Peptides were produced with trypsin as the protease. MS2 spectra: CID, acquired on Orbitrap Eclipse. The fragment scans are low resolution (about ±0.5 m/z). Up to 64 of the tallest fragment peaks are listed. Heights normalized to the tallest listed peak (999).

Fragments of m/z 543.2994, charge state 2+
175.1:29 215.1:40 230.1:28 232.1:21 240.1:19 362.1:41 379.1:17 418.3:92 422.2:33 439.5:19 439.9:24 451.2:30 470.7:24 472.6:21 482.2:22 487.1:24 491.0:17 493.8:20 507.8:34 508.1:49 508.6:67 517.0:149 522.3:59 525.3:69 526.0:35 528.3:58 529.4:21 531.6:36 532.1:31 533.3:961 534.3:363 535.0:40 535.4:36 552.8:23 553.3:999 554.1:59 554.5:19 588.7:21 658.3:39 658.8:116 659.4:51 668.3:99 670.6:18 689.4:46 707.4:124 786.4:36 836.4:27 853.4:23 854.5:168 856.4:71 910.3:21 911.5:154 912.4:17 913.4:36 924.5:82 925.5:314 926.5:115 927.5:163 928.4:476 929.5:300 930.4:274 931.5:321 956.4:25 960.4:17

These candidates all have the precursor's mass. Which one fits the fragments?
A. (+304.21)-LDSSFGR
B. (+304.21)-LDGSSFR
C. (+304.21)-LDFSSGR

A - (+304.21)-LDSSFGR. Matched b and y ion counts: 10 for A, 6 for B and 8 for C.

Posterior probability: 99%
Ions assigned:
ion	m/z
y1	175.1
y2-NH3	215.1
y2	232.1
y3-NH3	362.1
y3	379.1
b1	418.3
b2	533.3
y5	553.3
y5 iso1	554.1
y6	668.3
b4-H2O	689.4
b4	707.4
b5-H2O	836.4
b5	854.5
b6	911.5
b6 iso1	912.4